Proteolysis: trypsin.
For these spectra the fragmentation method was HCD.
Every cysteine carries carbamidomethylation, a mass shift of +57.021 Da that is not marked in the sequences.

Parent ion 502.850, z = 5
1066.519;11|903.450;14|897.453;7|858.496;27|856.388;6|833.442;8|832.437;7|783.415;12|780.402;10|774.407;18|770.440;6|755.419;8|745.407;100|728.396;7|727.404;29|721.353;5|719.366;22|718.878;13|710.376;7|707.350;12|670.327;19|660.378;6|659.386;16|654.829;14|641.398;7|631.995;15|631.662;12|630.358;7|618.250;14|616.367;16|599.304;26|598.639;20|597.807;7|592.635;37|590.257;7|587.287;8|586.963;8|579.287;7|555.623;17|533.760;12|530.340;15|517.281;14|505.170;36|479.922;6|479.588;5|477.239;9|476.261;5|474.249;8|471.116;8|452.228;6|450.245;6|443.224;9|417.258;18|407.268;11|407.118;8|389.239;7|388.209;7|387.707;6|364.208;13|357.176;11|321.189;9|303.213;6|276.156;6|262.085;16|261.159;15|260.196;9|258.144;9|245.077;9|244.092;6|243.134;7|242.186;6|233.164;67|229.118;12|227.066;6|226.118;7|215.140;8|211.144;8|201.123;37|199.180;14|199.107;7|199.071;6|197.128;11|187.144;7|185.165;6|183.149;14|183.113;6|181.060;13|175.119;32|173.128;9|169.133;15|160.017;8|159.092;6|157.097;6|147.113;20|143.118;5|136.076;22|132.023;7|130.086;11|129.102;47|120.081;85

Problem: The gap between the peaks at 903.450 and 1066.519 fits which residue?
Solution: Taking the difference yields 163.069, in agreement with tyrosine (Y), residue mass 163.063.

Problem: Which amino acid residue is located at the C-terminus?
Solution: It is arginine (R).

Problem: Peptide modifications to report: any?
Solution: Yes. Modification list: oxidation on M2.

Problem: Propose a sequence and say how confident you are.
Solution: NM(ox)QDLVEDLKNKYEDEINKR
P(correct): 99%

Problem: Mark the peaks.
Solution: 175.12 (y1), 303.21 (y2), 417.26 (y3), 530.34 (y4), 659.39 (y5), 774.41 (y6), 387.71 (y6^2), 903.45 (y7), 452.23 (y7^2), 1066.52 (y8), 533.76 (y8^2), 597.81 (y9^2), 654.83 (y10^2), 718.88 (y11^2), 479.59 (y11^3), 517.28 (y12^3), 555.62 (y13^3), 897.45 (y14^2), 598.64 (y14^3), 631.66 (y15^3), 262.09 (b2), 505.17 (b4), 618.25 (b5), 321.19 (y5-H2O^2), 443.22 (y7-H2O^2), 590.26 (a5), 357.18 (QDL internal), 136.08 (Y immonium), 479.92 (y11^3 iso1), 632.00 (y15^3 iso1)